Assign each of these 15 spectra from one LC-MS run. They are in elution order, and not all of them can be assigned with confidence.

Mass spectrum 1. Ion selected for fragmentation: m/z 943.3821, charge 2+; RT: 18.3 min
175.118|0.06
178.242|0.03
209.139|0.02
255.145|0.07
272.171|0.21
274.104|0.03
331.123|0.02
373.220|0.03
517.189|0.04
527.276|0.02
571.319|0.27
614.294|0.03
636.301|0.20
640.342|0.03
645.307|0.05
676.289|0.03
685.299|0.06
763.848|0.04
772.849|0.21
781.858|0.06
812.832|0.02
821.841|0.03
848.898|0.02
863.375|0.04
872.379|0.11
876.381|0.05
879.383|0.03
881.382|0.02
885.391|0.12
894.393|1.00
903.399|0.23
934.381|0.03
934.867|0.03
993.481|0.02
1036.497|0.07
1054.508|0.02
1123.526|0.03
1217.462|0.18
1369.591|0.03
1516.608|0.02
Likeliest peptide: AGDSADMSPC[+57.0215]RS[+79.9663]PTTPR
How sure: 0.65
Close rivals: AGDSADMS[+79.9663]PC[+57.0215]RSPTTPR - 0.30
Protein: Ras-specific guanine nucleotide-releasing factor 2 (Rasgrf2, P70392) | Position in protein: 794-810
Matched peaks, assuming the first: 175.118 (y1) | 255.145 (y2-NH3) | 272.171 (y2) | 274.104 (DSA internal) | 331.123 (b4) | 373.220 (y3) | 517.189 (b6) | 571.319 (y5) | 636.301 (y11-H3PO4^2) | 640.342 (y6-H3PO4) | 676.289 (y11-H2O^2) | 685.299 (y11^2) | 772.849 (y14-H3PO4^2) | 812.832 (y14-H2O^2) | 821.841 (y14^2) | 894.393 (p-H3PO4^2) | 934.381 (p-H2O^2) | 934.867 (p-NH3^2) | 1217.462 (b12-H3PO4) | 1369.591 (y11) | 1516.608 (b15-H3PO4)

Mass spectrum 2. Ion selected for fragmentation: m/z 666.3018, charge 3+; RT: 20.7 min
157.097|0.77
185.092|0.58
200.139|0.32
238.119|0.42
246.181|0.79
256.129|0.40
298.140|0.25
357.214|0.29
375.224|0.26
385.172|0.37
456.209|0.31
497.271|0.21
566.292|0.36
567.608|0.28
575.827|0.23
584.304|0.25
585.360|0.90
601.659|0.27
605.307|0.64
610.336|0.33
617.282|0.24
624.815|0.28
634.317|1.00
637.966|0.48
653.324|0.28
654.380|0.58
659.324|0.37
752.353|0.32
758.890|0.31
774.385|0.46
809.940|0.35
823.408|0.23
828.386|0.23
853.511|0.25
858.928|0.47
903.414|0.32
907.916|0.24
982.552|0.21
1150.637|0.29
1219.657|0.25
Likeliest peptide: T[+79.9663]PSKEDVEKEGEENGLR
How sure: 0.50
Close rivals: TPS[+79.9663]KEDVEKEGEENGLR - 0.05
Matched peaks, assuming the first: 752.353 (y13^2) | 774.385 (y7) | 903.414 (y8)

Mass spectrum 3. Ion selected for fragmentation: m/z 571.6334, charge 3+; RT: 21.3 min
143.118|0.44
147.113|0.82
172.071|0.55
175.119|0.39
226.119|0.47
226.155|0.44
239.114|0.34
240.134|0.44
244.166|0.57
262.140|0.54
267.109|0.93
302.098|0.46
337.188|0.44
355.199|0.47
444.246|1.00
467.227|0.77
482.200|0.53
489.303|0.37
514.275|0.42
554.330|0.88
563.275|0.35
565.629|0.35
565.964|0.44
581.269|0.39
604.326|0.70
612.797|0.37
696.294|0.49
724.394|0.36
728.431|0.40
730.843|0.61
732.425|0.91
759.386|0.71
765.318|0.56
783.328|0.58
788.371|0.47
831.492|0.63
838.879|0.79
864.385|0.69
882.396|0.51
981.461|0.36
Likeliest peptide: HESQVDSVVKDVKDK
How sure: 0.99
Modified residues: none | Calculated mass: 1711.8741 Da | Protein: Receptor expression-enhancing protein 5 (Reep5, Q60870) | Position in protein: 144-158
Matched peaks: 147.113 (y1) | 239.114 (a2) | 262.140 (y2) | 267.109 (b2) | 482.200 (b4) | 489.303 (y4) | 565.629 (p-H2O^3) | 565.964 (p-H2O^3 iso1) | 581.269 (b5) | 604.326 (y5) | 612.797 (b11^2) | 696.294 (b6) | 732.425 (y6) | 765.318 (b7-H2O) | 783.328 (b7) | 831.492 (y7) | 864.385 (b8-H2O) | 882.396 (b8) | 981.461 (b9)

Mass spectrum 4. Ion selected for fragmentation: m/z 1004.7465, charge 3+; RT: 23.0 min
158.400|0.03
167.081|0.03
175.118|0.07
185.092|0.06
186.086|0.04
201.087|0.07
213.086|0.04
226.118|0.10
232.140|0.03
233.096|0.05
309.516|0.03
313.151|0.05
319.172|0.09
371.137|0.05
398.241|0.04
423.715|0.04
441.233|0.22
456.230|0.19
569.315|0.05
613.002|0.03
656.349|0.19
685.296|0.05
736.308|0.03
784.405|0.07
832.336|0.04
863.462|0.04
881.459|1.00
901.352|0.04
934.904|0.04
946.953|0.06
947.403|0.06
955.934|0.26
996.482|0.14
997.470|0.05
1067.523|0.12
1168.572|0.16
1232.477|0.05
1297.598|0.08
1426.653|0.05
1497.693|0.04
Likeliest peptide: EMQDKAESES[+79.9663]DGQAEETADPQSLHSGR
How sure: 0.50
Close rivals: EMQDKAES[+79.9663]ESDGQAEETADPQSLHSGR - 0.50
Protein: Eukaryotic translation initiation factor 4 gamma 3 (Eif4g3, Q80XI3) | Position in protein: 463-489
Matched peaks, assuming the first: 175.118 (y1) | 185.092 (DP-CO internal) | 186.086 (GQ internal) | 201.087 (AE internal) | 213.086 (DP internal) | 226.118 (PQ internal) | 232.140 (y2) | 233.096 (a2) | 313.151 (PQS internal) | 319.172 (y3) | 371.137 (b3-H2O) | 441.233 (y8^2) | 456.230 (y4) | 569.315 (y5) | 656.349 (y6) | 685.296 (b6-H2O) | 784.405 (y7) | 881.459 (y8) | 996.482 (y9) | 1067.523 (y10) | 1168.572 (y11) | 1232.477 (b11-H3PO4) | 1297.598 (y12) | 1426.653 (y13) | 1497.693 (y14)

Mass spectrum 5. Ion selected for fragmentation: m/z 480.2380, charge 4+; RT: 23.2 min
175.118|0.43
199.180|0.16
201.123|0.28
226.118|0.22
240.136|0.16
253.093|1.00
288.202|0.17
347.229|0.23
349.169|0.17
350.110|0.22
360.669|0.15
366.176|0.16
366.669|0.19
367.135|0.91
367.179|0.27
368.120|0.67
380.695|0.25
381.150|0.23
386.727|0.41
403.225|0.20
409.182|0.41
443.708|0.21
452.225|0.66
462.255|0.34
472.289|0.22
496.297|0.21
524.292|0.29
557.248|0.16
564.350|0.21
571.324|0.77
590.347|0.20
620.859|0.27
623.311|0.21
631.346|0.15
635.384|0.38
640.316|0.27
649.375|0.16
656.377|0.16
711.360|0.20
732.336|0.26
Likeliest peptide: HDDLKEM[+15.9949]LDTNKDSLK
How sure: 0.90
Modified residues: oxidation on M7 | Calculated mass: 1916.9150 Da | Protein: AP-3 complex subunit beta-2 (Ap3b2, Q9JME5) | Position in protein: 39-54
Matched peaks: 253.093 (b2) | 347.229 (y3) | 350.110 (b3-H2O) | 360.669 (b6-H2O^2) | 368.120 (b3) | 403.225 (y7^2) | 452.225 (y8-NH3^2) | 462.255 (y4) | 557.248 (b9^2) | 590.347 (y5)

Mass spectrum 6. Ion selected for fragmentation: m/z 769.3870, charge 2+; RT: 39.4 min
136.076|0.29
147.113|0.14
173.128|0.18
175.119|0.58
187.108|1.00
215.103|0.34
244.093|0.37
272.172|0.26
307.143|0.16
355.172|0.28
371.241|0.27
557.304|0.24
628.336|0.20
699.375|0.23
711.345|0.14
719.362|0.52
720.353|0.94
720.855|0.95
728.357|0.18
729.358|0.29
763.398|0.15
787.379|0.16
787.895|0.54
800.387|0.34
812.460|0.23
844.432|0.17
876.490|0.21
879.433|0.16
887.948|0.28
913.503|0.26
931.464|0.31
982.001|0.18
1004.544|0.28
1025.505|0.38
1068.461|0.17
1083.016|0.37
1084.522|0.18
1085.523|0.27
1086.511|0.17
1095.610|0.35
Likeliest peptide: SEKS[+79.9663]LTLAAPGEVR
How sure: 0.90
Close rivals: S[+79.9663]EKSLTLAAPGEVR - 0.05
Modified residues: phosphorylation on S4 | Calculated mass: 1536.7549 Da | Protein: Potassium voltage-gated channel subfamily A member 6 (Kcna6, Q61923) | Position in protein: 3-16
Matched peaks, assuming the first: 175.119 (y1) | 557.304 (y5) | 628.336 (y6) | 699.375 (y7) | 812.460 (y8) | 913.503 (y9) | 1095.610 (y11-H3PO4)

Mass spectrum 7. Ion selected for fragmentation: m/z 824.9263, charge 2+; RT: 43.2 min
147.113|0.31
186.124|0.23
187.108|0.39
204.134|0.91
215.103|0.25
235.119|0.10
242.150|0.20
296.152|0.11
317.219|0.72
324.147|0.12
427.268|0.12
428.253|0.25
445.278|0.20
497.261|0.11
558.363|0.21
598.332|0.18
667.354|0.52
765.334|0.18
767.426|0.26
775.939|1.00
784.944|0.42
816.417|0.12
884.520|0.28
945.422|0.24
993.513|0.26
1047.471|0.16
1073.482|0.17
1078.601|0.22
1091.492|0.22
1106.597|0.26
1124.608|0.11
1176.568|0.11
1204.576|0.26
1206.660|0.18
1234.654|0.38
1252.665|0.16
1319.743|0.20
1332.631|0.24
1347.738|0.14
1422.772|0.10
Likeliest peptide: DVINRS[+79.9663]PTQLQLGK
How sure: 0.99
Modified residues: phosphorylation on S6 | Calculated mass: 1647.8345 Da | Protein: Rho GTPase-activating protein 32 (Arhgap32, Q811P8) | Position in protein: 947-960
Matched peaks: 147.113 (y1) | 186.124 (y2-H2O) | 187.108 (a2) | 204.134 (y2) | 215.103 (b2) | 242.150 (QL internal) | 317.219 (y3) | 427.268 (y4-H2O) | 428.253 (y4-NH3) | 445.278 (y4) | 497.261 (b9-H3PO4^2) | 558.363 (y5) | 598.332 (b5) | 667.354 (b6-H3PO4) | 765.334 (b6) | 775.939 (p-H3PO4^2) | 816.417 (p-NH3^2) | 884.520 (y8) | 945.422 (b8-H2O) | 993.513 (b9-H3PO4) | 1073.482 (b9-H2O) | 1091.492 (b9) | 1106.597 (b10-H3PO4) | 1204.576 (b10) | 1234.654 (b11-H3PO4) | 1332.631 (b11) | 1347.738 (b12-H3PO4)

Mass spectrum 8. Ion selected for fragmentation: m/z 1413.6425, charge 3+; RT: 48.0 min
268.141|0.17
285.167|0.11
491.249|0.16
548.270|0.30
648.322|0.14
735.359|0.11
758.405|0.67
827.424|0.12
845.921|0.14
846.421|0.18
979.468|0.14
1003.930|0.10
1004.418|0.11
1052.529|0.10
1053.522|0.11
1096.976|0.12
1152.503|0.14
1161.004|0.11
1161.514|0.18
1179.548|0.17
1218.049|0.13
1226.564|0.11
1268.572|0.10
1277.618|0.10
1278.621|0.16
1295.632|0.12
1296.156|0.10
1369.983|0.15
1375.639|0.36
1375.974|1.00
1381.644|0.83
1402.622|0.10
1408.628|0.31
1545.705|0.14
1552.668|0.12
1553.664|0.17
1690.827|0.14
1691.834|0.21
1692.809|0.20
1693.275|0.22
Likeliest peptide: QRPHESPC[+57.0215]TLAC[+57.0215]DTSGPEVSQIPC[+57.0215]RPQPQS[+79.9663]PLGSQEK
How sure: 0.90
Modified residues: carbamidomethylation on C8, carbamidomethylation on C12, carbamidomethylation on C24 and phosphorylation on S30 | Calculated mass: 4237.8980 Da | Protein: BTB/POZ domain-containing protein 8 (Btbd8, D3YUB6) | Position in protein: 964-1000
Matched peaks: 268.141 (b2-NH3) | 285.167 (b2) | 491.249 (y4) | 548.270 (y5) | 648.322 (b5) | 735.359 (b6) | 758.405 (y7) | 827.424 (y8-H3PO4) | 845.921 (y15-H3PO4^2) | 846.421 (y15-H3PO4^2 iso1) | 1003.930 (b18-NH3^2) | 1052.529 (y10-H3PO4) | 1096.976 (b20-NH3^2) | 1161.004 (b21-NH3^2) | 1161.514 (b21-NH3^2 iso1) | 1277.618 (b11) | 1375.639 (y12) | 1552.668 (b13) | 1553.664 (b13 iso1) | 1690.827 (y15-H3PO4) | 1691.834 (y15-H3PO4 iso1)

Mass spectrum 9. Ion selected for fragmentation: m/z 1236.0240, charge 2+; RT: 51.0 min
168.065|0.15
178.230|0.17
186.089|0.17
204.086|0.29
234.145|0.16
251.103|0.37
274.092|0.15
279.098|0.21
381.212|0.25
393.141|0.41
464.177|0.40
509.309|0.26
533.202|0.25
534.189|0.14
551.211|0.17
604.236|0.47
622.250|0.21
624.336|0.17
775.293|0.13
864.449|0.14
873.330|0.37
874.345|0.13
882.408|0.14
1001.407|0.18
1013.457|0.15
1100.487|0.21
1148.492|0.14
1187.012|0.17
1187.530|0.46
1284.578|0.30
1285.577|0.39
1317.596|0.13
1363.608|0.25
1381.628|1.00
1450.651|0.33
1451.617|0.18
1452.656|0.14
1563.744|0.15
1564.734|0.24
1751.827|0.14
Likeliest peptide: DYNASASTIS[+79.9663]PPSSMEEDKFSK
How sure: 0.95
Modified residues: phosphorylation on S10 | Calculated mass: 2470.0247 Da | Protein: Microtubule-associated protein 1B (Map1b, P14873) | Position in protein: 1195-1216
Matched peaks: 186.089 (NA internal) | 234.145 (y2) | 251.103 (a2) | 279.098 (b2) | 381.212 (y3) | 393.141 (b3) | 464.177 (b4) | 509.309 (y4) | 533.202 (b5-H2O) | 534.189 (b5-NH3) | 551.211 (b5) | 604.236 (b6-H2O) | 622.250 (b6) | 624.336 (y5) | 1013.457 (y8) | 1100.487 (y9) | 1187.530 (y10) | 1284.578 (y11) | 1285.577 (y11 iso1) | 1363.608 (y12-H2O) | 1381.628 (y12) | 1450.651 (y13-H3PO4) | 1563.744 (y14-H3PO4) | 1564.734 (y14-H3PO4 iso1) | 1751.827 (y16-H3PO4)

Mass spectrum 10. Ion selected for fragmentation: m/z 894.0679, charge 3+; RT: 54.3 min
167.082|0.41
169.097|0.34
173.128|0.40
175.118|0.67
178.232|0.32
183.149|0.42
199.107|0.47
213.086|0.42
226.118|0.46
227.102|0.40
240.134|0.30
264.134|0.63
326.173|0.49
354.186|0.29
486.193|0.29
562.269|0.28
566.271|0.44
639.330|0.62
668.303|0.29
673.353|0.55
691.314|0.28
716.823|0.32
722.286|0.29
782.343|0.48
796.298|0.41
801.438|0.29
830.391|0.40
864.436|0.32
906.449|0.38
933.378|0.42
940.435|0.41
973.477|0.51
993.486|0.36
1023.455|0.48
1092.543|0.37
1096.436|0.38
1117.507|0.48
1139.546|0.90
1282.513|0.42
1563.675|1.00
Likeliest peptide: RQS[+79.9663]PDAPTALPALADYHEC[+57.0215]TAC[+57.0215]R
How sure: 0.90
Modified residues: phosphorylation on S3, carbamidomethylation on C19 and carbamidomethylation on C22 | Calculated mass: 2679.1571 Da | Protein: Zinc finger protein ZFPM1 (Zfpm1, O35615) | Position in protein: 820-842
Matched peaks: 175.118 (y1) | 354.186 (b3-H3PO4) | 566.271 (b5-H3PO4) | 782.343 (y13^2) | 796.298 (y6) | 906.449 (b9-H3PO4) | 933.378 (b8) | 1096.436 (y8) | 1117.507 (b10) | 1282.513 (y10) | 1563.675 (y13)

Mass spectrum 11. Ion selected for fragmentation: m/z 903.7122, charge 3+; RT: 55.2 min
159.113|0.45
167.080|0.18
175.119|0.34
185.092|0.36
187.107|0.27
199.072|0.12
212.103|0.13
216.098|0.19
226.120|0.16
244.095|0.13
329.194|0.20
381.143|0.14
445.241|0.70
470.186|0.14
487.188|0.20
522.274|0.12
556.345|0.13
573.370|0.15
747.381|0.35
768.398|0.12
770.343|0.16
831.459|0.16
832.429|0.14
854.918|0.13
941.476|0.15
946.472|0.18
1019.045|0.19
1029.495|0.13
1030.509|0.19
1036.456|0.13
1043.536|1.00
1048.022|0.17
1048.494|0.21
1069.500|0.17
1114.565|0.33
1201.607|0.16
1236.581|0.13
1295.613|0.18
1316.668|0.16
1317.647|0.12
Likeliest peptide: SSSNES[+79.9663]FSSNQSADSAPDEETLALR
How sure: 0.20
Close rivals: SSS[+79.9663]NESFSSNQSADSAPDEETLALR - 0.15; SS[+79.9663]SNESFSSNQSADSAPDEETLALR - 0.15; S[+79.9663]SSNESFSSNQSADSAPDEETLALR - 0.10
Matched peaks, assuming the first: 175.119 (y1) | 244.095 (b3-H2O) | 487.188 (b5-H2O) | 522.274 (y9^2) | 556.345 (y5-NH3) | 573.370 (y5) | 831.459 (y7) | 946.472 (y8) | 1043.536 (y9) | 1114.565 (y10) | 1201.607 (y11)

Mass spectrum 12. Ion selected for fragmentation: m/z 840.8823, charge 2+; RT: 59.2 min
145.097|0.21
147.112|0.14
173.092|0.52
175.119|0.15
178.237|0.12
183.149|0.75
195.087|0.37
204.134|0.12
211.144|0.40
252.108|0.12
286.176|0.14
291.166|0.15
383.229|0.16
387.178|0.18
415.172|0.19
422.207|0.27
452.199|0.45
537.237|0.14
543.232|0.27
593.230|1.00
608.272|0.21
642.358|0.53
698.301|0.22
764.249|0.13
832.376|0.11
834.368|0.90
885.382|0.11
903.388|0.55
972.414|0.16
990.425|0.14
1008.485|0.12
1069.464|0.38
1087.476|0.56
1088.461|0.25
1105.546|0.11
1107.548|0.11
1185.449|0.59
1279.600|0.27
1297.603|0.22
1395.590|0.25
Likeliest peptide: TAIPLPSS[+79.9663]PEADMSGK
How sure: 0.98
Modified residues: phosphorylation on S8 | Calculated mass: 1679.7478 Da | Protein: NUAK family SNF1-like kinase 1 (Nuak1, Q641K5) | Position in protein: 439-454
Matched peaks: 145.097 (a2) | 147.112 (y1) | 173.092 (b2) | 183.149 (IP-CO internal) | 204.134 (y2) | 211.144 (IP internal) | 286.176 (b3) | 291.166 (y3) | 383.229 (b4) | 422.207 (y4) | 452.199 (y9-H3PO4^2) | 537.237 (y5) | 593.230 (y11^2) | 608.272 (y6) | 698.301 (y13^2) | 832.376 (p-NH3^2) | 834.368 (y8) | 903.388 (y9-H3PO4) | 990.425 (y10-H3PO4) | 1087.476 (y11-H3PO4) | 1185.449 (y11) | 1297.603 (y13-H3PO4) | 1395.590 (y13)

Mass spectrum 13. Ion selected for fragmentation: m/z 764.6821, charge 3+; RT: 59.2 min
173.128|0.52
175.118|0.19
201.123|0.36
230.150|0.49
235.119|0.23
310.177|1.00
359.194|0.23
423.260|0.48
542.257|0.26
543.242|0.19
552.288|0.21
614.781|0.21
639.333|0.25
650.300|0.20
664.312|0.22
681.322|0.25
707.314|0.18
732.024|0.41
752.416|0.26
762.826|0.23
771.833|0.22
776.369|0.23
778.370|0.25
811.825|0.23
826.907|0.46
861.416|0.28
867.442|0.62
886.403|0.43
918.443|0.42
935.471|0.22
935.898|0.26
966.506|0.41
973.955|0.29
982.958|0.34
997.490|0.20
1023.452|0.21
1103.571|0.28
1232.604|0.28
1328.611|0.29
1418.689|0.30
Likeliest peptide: TKENS[+79.9663]PHWEHVDLTDIYK
How sure: 0.99
Modified residues: phosphorylation on S5 | Calculated mass: 2291.0260 Da | Protein: Glutamate receptor ionotropic, NMDA 2B (Grin2b, Q01097) | Position in protein: 1139-1156
Matched peaks: 230.150 (b2) | 235.119 (PH internal) | 310.177 (y2) | 359.194 (b3) | 423.260 (y3) | 542.257 (b5-H3PO4) | 552.288 (y9^2) | 614.781 (b10-H3PO4^2) | 639.333 (y5) | 664.312 (b11-H3PO4^2) | 732.024 (p-H3PO4^3) | 752.416 (y6) | 776.369 (b7-H3PO4) | 778.370 (y12^2) | 826.907 (y13^2) | 861.416 (y14-H3PO4^2) | 867.442 (y7) | 886.403 (b15-H3PO4^2) | 918.443 (y15-H3PO4^2) | 966.506 (y8) | 982.958 (y16-H3PO4^2) | 1103.571 (y9) | 1232.604 (y10) | 1418.689 (y11)

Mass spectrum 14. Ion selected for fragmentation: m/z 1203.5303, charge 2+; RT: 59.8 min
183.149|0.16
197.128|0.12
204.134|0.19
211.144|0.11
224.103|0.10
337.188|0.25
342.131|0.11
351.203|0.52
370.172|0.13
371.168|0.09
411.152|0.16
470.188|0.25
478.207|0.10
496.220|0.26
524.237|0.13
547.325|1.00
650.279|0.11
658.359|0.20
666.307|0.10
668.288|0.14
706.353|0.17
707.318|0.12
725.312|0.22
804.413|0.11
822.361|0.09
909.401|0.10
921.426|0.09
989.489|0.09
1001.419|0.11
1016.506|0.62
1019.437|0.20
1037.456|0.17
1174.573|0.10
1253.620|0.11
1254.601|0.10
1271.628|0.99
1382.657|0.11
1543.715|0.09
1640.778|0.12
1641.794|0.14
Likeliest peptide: EDSPLGS[+79.9663]PGSQPGTPDEQPVFGK
How sure: 0.70
Close rivals: EDS[+79.9663]PLGSPGSQPGTPDEQPVFGK - 0.25
Protein: Ermin (Ermn, Q5EBJ4) | Position in protein: 221-243
Matched peaks, assuming the first: 183.149 (PL-CO internal) | 197.128 (PV internal) | 204.134 (y2) | 211.144 (PL internal) | 342.131 (PDE internal) | 351.203 (y3) | 370.172 (PGSQ internal) | 411.152 (b4-H2O) | 470.188 (PDEQ internal) | 524.237 (b5-H2O) | 547.325 (y5) | 658.359 (y6-NH3) | 666.307 (PDEQPV internal) | 668.288 (b7-H3PO4) | 822.361 (b9-H3PO4) | 909.401 (b10-H3PO4) | 1016.506 (y9) | 1037.456 (b11-H3PO4) | 1174.573 (y11) | 1253.620 (y12-H2O) | 1254.601 (y12-NH3) | 1271.628 (y12) | 1382.657 (y13-NH3) | 1640.778 (y16) | 1641.794 (y16 iso1)

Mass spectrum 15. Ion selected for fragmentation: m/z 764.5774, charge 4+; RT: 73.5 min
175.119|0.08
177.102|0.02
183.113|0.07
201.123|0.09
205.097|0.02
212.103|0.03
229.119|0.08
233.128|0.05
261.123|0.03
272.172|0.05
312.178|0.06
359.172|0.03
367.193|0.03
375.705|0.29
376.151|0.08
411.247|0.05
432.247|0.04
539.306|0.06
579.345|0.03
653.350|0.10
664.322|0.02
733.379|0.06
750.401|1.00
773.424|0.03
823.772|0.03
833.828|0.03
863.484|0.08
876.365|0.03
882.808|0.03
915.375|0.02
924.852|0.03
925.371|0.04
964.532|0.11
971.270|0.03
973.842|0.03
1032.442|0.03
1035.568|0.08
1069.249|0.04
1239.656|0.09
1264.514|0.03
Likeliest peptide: LDPYDS[+79.9663]S[+79.9663]EDDKEYVGFATLPNQVHR
How sure: 0.30
Close rivals: LDPY[+79.9663]DSS[+79.9663]EDDKEYVGFATLPNQVHR - 0.15; LDPY[+79.9663]DS[+79.9663]SEDDKEYVGFATLPNQVHR - 0.15; LDPYDS[+79.9663]SEDDKEY[+79.9663]VGFATLPNQVHR - 0.15
Matched peaks, assuming the first: 175.119 (y1) | 177.102 (GF-CO internal) | 201.123 (a2) | 205.097 (GF internal) | 212.103 (PN internal) | 229.119 (b2) | 233.128 (PY-CO internal) | 261.123 (PY internal) | 312.178 (y2) | 367.193 (y6-NH3^2) | 375.705 (y6^2) | 376.151 (DPY internal) | 411.247 (y3) | 432.247 (y7^2) | 539.306 (y4) | 653.350 (y5) | 733.379 (y6-NH3) | 750.401 (y6) | 863.484 (y7) | 964.532 (y8) | 1035.568 (y9) | 1239.656 (y11)

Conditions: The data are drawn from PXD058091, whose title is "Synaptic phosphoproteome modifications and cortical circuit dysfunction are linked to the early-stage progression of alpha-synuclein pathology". This sample is of Mus musculus origin. Conditions of this sample: strain: C57; material: sensorimotor cortex homogenate; treatment: alpha-synuclein preformed fibrils; time: 3 months post-injection; extract: phosphopeptide enrichment (PolyMAC). The enzyme used for digestion was trypsin. Instrument: Orbitrap Fusion Lumos (fragmentation by HCD).